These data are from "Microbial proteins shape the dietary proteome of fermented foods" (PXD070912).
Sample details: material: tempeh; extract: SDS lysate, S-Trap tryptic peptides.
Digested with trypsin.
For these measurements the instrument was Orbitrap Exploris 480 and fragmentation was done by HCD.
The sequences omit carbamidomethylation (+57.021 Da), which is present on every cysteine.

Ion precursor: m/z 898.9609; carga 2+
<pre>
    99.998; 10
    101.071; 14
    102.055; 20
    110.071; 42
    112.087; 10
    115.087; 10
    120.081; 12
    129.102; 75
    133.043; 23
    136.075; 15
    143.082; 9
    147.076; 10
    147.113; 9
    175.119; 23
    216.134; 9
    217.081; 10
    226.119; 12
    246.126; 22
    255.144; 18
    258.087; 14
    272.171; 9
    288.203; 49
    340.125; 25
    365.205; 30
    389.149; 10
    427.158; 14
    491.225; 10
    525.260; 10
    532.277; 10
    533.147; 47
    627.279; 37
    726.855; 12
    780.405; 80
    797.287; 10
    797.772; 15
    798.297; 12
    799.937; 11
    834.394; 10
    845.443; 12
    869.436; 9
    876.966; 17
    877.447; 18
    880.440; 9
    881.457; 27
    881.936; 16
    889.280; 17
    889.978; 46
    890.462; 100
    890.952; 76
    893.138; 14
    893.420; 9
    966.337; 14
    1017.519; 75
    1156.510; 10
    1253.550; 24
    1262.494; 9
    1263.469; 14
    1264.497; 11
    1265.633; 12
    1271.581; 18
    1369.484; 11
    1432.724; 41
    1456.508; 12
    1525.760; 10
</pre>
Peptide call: HARPVLGGNDTFPYPR
Reliability: favoured
Measured neutral mass: 1795.907 Da
Interpreted peaks: 110.07 is imm H; 112.09 is imm R-NH3; 120.08 is imm F; 136.08 is imm Y; 175.12 is y1+; 255.14 is y2-NH3+; 272.17 is y2+; 365.21 is b3+; 780.41 is y6+; 1017.52 is b10+; 1265.63 is b12+; 1432.72 is y13+; 1525.76 is b14+